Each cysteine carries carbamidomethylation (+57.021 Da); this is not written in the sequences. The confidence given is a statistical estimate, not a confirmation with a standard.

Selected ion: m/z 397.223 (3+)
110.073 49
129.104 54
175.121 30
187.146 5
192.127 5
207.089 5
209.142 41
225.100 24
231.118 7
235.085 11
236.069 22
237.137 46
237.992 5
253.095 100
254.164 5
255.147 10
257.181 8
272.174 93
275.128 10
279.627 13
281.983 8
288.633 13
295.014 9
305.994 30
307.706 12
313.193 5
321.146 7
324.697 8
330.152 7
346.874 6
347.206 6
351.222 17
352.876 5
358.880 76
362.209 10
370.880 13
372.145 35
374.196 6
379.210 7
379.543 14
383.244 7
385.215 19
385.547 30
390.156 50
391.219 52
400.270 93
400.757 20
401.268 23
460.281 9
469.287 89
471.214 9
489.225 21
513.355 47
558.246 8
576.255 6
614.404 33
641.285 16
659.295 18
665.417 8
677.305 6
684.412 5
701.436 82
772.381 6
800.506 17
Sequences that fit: {"DHHVSTIKPR": "99%"}
Modified residues: none | Formula: C51H84N18O15 | Calculated mass: 1188.6364 Da | Explained intensity: 79% | Source protein: DET1 homolog (DET1, Q7L5Y6) | Position in protein: 2-11 | Organism: Homo sapiens | Order not shown by the fragments: none
Peak identities: 175.121: y1; 272.174: y2; 400.270: y3; 513.355: y4; 257.181: y4^2; 614.404: y5; 307.706: y5^2; 701.436: y6; 351.222: y6^2; 800.506: y7; 400.757: y7^2; 469.287: y8^2; 313.193: y8^3; 358.880: y9^3; 253.095: b2; 390.156: b3; 489.225: b4; 576.255: b5; 288.633: b5^2; 677.305: b6; 254.164: y2-H2O; 255.147: y2-NH3; 383.244: y3-NH3; 192.127: y3-NH3^2; 684.412: y6-NH3; 460.281: y8-H2O^2; 235.085: b2-H2O; 372.145: b3-H2O; 471.214: b4-H2O; 558.246: b5-H2O; 279.627: b5-H2O^2; 659.295: b6-H2O; 330.152: b6-H2O^2; 772.381: b7-H2O; 225.100: a2; 391.219: p-H2O^3; 209.142: internal HV-CO; 237.137: internal HV; 275.128: internal HH; 374.196: internal HHV; 110.073: immonium H

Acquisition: The sample analysed here came from Homo sapiens. The peptides come from proteins digested with trypsin. Which fragmentation method? HCD.